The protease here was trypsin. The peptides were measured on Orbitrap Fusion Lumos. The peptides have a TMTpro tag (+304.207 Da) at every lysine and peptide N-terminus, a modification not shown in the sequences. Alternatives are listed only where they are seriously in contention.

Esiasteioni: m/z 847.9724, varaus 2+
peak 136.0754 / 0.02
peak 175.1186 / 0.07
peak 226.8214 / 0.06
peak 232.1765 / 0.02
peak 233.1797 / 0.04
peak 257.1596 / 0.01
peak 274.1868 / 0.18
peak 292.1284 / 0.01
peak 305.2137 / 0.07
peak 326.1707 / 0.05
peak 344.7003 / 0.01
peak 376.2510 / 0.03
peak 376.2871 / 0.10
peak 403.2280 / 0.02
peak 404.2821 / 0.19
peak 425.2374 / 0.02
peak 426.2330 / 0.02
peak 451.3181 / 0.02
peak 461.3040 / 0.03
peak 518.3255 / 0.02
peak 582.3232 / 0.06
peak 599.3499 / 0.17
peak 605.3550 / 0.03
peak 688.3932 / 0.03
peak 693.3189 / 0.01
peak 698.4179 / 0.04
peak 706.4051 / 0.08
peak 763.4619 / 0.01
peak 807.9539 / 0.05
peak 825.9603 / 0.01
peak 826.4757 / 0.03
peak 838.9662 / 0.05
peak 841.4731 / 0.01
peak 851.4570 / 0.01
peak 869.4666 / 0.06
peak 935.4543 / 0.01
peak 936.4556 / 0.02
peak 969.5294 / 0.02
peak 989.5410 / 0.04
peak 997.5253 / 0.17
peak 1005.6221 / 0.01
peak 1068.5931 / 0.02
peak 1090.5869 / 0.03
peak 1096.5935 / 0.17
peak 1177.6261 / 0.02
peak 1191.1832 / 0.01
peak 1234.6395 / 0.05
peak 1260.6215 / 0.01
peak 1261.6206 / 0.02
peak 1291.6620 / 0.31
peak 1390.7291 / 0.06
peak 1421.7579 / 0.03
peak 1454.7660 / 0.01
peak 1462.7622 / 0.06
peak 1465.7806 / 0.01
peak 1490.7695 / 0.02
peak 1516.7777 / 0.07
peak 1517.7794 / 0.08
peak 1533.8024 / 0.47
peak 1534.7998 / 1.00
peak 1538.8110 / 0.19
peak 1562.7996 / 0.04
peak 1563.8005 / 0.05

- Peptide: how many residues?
  13 residues long.

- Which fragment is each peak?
  175.1186 (y1 +R) | 274.1868 (y2 +V) | 403.2280 (y3 +E) | 599.3499 (y5 +PV) | 698.4179 (y6 +V) | 826.4757 (y7 +Q) | 989.5410 (y8 +Y) | 1090.5869 (y9 +T) | 1177.6261 (y10 +S) | 1234.6395 (y11 +G) | 1291.6620 (y12 +G) | 404.2821 (b1 +V) | 461.3040 (b2 +G) | 518.3255 (b3 +G) | 605.3550 (b4 +S) | 706.4051 (b5 +T) | 869.4666 (b6 +Y) | 997.5253 (b7 +Q) | 1096.5935 (b8 +V) | 1421.7579 (b11 +PVE) | 257.1596 (y2-NH3) | 582.3232 (y5-NH3) | 688.3932 (b5-H2O) | 851.4570 (b6-H2O) | 376.2871 (a1) | 841.4731 (a6) | 969.5294 (a7) | 1068.5931 (a8) | 838.9662 (precursor-H2O^2) | 292.1284 (internal-YQ) | 326.1707 (internal-PVE) | 425.2374 (internal-VPVE) | 136.0754 (imm. Y) | 305.2137 (intact tag)

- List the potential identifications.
  VGGSTYQVPVEVR, probability 99%

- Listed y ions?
  y1, y2, y3, y5, y6, y7, y8, y9, y10, y11 and y12.

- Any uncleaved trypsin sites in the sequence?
  None.

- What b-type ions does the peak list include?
  b1, b2, b3, b4, b5, b6, b7, b8 and b11.

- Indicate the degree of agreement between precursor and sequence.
  Theoretical m/z = 847.9735, thus error = -1.3 ppm.